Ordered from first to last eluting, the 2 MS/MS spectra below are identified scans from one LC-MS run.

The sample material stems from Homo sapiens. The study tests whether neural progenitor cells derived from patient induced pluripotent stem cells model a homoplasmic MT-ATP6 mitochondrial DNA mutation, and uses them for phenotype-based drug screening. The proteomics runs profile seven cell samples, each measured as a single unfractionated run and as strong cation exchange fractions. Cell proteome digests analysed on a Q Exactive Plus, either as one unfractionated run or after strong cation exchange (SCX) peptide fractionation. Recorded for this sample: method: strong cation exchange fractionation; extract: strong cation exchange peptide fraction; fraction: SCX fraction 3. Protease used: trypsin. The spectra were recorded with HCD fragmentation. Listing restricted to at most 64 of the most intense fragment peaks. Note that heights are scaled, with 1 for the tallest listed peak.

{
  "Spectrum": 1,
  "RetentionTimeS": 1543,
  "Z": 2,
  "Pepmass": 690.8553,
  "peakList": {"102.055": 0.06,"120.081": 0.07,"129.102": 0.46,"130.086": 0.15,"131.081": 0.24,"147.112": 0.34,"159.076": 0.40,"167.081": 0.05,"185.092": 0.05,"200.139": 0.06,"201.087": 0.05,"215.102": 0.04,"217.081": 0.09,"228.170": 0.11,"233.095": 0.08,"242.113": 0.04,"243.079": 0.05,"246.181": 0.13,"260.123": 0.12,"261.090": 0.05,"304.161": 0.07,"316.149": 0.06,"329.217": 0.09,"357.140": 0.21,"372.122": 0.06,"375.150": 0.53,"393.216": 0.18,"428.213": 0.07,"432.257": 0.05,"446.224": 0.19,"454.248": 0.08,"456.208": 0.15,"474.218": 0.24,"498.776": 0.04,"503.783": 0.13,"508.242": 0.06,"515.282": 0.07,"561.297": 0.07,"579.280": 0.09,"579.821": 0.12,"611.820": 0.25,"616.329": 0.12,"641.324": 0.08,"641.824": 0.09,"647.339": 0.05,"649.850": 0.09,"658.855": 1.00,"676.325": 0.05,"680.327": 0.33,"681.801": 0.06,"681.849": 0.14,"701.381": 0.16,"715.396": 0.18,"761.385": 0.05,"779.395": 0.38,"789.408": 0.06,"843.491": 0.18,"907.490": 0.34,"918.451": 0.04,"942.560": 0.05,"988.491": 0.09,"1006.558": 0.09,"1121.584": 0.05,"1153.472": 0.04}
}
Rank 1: SATDVKVTADM[Oxidation]VK (prob. 99%)
Calculated mass: 1379.6966 Da; Order taken from the database: none
Ion assignments:
  147.112 y1
  246.181 y2
  393.216 y3
  508.242 y4
  579.280 y5
  680.327 y6
  779.395 y7
  907.490 y8
  454.248 y8^2
  1006.558 y9
  503.783 y9^2
  1121.584 y10
  561.297 y10^2
  611.820 y11^2
  647.339 y12^2
  159.076 b2
  260.123 b3
  375.150 b4
  474.218 b5
  701.381 b7
  988.491 b10
  129.102 y1-H2O
  130.086 y1-NH3
  228.170 y2-H2O
  329.217 y3-CH4SO
  515.282 y5-CH4SO
  616.329 y6-CH4SO
  715.396 y7-CH4SO
  761.385 y7-H2O
  843.491 y8-CH4SO
  942.560 y9-CH4SO
  579.821 y11-CH4SO^2
  242.113 b3-H2O
  357.140 b4-H2O
  456.208 b5-H2O
  131.081 a2
  446.224 a5
  658.855 p-CH4SO^2
  681.849 p-H2O^2
  215.102 internal-DV
  217.081 internal-TD
  316.149 internal-TDV

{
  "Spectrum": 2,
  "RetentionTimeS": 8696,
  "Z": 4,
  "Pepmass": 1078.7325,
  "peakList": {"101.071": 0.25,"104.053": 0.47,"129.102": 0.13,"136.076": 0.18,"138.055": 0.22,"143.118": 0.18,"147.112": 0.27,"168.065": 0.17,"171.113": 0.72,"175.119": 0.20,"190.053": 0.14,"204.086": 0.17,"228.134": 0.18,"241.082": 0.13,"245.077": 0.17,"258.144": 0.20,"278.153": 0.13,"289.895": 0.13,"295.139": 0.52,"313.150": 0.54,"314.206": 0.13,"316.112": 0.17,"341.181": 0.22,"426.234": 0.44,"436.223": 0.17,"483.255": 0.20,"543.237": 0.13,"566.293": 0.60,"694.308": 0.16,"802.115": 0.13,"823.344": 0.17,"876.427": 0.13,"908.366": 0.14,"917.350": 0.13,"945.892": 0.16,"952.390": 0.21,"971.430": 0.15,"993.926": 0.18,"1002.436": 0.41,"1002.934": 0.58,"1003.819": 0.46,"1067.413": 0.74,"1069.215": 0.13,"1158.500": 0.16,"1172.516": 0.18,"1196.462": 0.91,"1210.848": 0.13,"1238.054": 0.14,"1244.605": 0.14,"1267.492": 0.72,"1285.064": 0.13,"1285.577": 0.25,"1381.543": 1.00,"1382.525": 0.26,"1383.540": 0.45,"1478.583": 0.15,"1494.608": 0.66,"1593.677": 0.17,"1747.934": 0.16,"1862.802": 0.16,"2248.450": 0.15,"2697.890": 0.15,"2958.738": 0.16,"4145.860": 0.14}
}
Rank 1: VASTMTDGANTMIEHDDTLPSQLGTMVINAEDEEEEGTMK isolated at M+1 (prob. 90%)
Calculated mass: 4309.8858 Da; Order taken from the database: V1-A2, T4-T18, P20-Q22, L23-M26, G37-T38
Ion assignments:
  147.112 y1
  278.153 y2
  436.223 y4
  694.308 y6
  823.344 y7
  952.390 y8
  1067.413 y9
  1196.462 y10
  1267.492 y11
  1381.543 y12
  1494.608 y13
  1593.677 y14
  171.113 b2
  258.144 b3
  945.892 b18^2
  1002.436 b19^2
  1158.500 b22^2
  129.102 y1-H2O
  341.181 b4-H2O
  993.926 b19-NH3^2
  1285.064 b25-H2O^2
  1285.577 b25-NH3^2
  143.118 a2
  228.134 internal-IN
  245.077 internal-ED
  295.139 internal-PSQ-H2O
  313.150 internal-PSQ
  316.112 internal-AED
  426.234 internal-LPSQ
  483.255 internal-PSQLG
  101.071 Q immonium
  104.053 M immonium
  1002.934 b19^2 M+1